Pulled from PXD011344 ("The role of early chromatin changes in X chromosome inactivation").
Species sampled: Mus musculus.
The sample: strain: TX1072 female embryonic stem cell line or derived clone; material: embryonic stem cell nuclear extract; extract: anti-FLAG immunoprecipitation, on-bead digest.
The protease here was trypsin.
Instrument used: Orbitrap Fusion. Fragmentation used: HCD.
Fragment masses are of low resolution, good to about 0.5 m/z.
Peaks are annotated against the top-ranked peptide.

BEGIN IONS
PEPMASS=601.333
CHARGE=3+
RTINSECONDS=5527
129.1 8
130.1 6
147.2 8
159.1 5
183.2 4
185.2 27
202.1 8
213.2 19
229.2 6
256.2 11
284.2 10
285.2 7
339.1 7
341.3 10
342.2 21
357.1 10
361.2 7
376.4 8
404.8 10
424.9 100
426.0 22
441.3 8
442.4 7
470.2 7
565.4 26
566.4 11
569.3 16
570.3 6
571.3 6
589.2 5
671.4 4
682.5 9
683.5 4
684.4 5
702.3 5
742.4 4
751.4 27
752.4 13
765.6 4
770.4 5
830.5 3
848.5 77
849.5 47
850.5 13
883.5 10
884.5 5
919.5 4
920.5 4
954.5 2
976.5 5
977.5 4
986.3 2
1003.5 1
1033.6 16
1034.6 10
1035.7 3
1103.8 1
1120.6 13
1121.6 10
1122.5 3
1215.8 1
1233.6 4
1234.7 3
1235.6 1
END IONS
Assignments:
y1+ +K: 147.2
y3+ +TL: 361.2
y5+ +GF: 565.4
y6+ +W: 751.4
y6++: 376.4
y7+ +P: 848.5
y7++: 424.9
y8+ +A: 919.5
y9+ +G: 976.5
y11+ +SG: 1120.6
y12+ +L: 1233.6
b2+ +LV: 213.2
b3+ +E: 342.2
b4+ +V: 441.3
b5+ +Q: 569.3
b6+ +L: 682.5
b9+ +SGG: 883.5
b10+ +A: 954.5
y1-H2O+: 129.1
y7-H2O+: 830.5
b8-H2O++: 404.8
a2+: 185.2
y10+ or b11-H2O+: 1033.6
imm W: 159.1
y5+ 13C: 566.4
b5+ 13C: 570.3
b6+ 13C: 683.5
y7+ 13C: 849.5
b9+ 13C: 884.5
y11+ 13C: 1121.6
y12+ 13C: 1234.7
Top candidate: LVEVQLSGGAPWGFTLK, 99%
Calculated mass: 1800.9774 Da
From protein: Protein Shroom2 (Shroom2, A2ALU4)
Protein positions: 26-42
Protein's organism: Mus musculus
Precursor neutral mass: 1800.977 Da
Order taken from the database: L1-V2, S7-G8, G13-F14, T15-L16